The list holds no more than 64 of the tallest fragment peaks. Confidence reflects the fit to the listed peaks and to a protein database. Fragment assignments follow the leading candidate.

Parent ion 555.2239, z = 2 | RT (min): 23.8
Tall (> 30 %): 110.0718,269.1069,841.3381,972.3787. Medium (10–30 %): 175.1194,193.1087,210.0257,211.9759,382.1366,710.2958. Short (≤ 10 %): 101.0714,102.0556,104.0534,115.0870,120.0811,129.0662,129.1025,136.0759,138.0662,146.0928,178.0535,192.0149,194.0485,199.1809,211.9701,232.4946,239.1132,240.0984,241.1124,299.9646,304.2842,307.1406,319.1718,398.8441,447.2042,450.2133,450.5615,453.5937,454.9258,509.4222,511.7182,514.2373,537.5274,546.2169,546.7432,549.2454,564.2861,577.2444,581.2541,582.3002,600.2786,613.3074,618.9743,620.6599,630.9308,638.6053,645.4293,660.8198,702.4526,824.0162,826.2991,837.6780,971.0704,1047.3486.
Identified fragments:
* 175.12 = y1 +R
* 319.17 = y3 +GS
* 450.21 = y4 +M
* 581.25 = y5 +M
* 710.30 = y6 +E
* 841.34 = y7 +M
* 972.38 = y8 +M
* 269.11 = b2 +HM
* 382.14 = b3-H2O
* 241.11 = a2
* 546.22 = prec-H2O++
* 102.06 = immonium E
* 104.05 = immonium M
* 110.07 = immonium H
Best match: HMMEMMGSR (very high, 99%)
Modified residues: none
Elemental formula: C42H72N14O13S4
Protein match: Cyclic AMP-responsive element-binding protein 5 (CREB5, Q02930)
Position in protein: 257-265
Residues whose order the peaks leave open: G7-S8

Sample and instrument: organism=Homo sapiens. The sample: strain: U2OS; material: cells; method: Q Exactive HF; fraction: F3. MS/MS fragmentation: HCD.